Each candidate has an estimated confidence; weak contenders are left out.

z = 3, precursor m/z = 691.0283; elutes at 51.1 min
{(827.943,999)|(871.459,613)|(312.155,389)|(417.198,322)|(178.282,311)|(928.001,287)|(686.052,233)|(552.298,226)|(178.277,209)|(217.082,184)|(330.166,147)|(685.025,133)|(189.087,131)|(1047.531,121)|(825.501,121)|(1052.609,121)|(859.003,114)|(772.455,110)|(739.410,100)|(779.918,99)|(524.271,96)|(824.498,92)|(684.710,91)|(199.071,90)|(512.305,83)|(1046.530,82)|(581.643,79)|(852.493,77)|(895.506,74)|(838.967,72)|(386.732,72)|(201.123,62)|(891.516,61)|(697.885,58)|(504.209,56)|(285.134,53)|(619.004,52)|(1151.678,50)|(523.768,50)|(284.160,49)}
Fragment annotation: [(739.410, "y6"), (852.493, "y7"), (1052.609, "y9"), (1151.678, "y10"), (697.885, "y12²⁺"), (827.943, "y14²⁺"), (871.459, "y15²⁺"), (928.001, "y16²⁺"), (619.004, "y16³⁺"), (217.082, "b2"), (330.166, "b3"), (417.198, "b4"), (199.071, "b2-H2O"), (312.155, "b3-H2O"), (189.087, "a2"), (685.025, "parent-H2O³⁺"), (201.123, "int LS"), (504.209, "int PYEN")]
Proposed peptide: DTLSPYENVTVIHQDVLK - 90%
Theoretical neutral mass: 2070.0633 Da
Mass error: -0.1 ppm
Backbone bonds with an ion: 8 of 17
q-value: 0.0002
Measured neutral mass: 2070.063 Da
Residues the ladder does not order: D1-T2, P5-Y6, E7-N8, T10-V11, H13-K18

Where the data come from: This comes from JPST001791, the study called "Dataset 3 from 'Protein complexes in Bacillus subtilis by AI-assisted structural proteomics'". This one is from Bacillus subtilis subsp. subtilis str. 168. Recorded for this sample: strain: 168; material: cells, soluble proteome; treatment: in-cell crosslinking with DSSO; extract: crosslinked peptides enriched by cation exchange and size exclusion chromatography. Enzyme used for proteolysis: trypsin. These spectra were measured on Orbitrap Fusion Lumos.